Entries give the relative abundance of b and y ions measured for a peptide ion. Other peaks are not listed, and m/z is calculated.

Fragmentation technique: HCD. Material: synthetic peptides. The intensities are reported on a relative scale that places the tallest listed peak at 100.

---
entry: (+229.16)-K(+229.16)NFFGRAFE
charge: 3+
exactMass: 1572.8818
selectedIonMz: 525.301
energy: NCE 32
msms:
  148.060: 88  # y1
  294.218: 97  # b1 2+
  295.129: 84  # y2
  351.239: 91  # b2 2+
  366.166: 6  # y3
  424.773: 91  # b3 2+
  498.308: 100  # b4 2+
  526.818: 69  # b5 2+
  579.289: 41  # y5
  587.428: 6  # b1
  604.869: 9  # b6 2+
  640.387: 6  # b7 2+
  713.922: 6  # b8 2+
  726.357: 56  # y6
  873.425: 28  # y7
  987.468: 47  # y8

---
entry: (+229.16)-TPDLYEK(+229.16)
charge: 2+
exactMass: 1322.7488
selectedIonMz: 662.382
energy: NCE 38
msms:
  331.218: 100  # b1
  376.276: 54  # y1
  497.276: 2  # y6 2+
  505.318: 25  # y2
  543.298: 40  # b3
  656.382: 8  # b4
  668.382: 19  # y3
  781.466: 26  # y4
  819.445: 6  # b5
  896.493: 5  # y5
  948.488: 5  # b6
  993.545: 38  # y6

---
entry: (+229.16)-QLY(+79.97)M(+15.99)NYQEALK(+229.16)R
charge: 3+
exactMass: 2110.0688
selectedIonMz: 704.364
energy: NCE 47
msms:
  175.119: 51  # y1
  266.692: 2  # y2 2+
  323.234: 3  # y3 2+
  358.229: 100  # b1
  358.753: 18  # y4 2+
  423.274: 3  # y5 2+
  471.313: 52  # b2
  487.303: 2  # y6 2+
  532.377: 2  # y2
  568.835: 2  # y7 2+
  625.856: 2  # y8 2+
  645.461: 2  # y3
  714.343: 15  # b3
  716.498: 5  # y4
  845.541: 3  # y5
  973.599: 2  # y6
  1136.662: 2  # y7
  1250.705: 1  # y8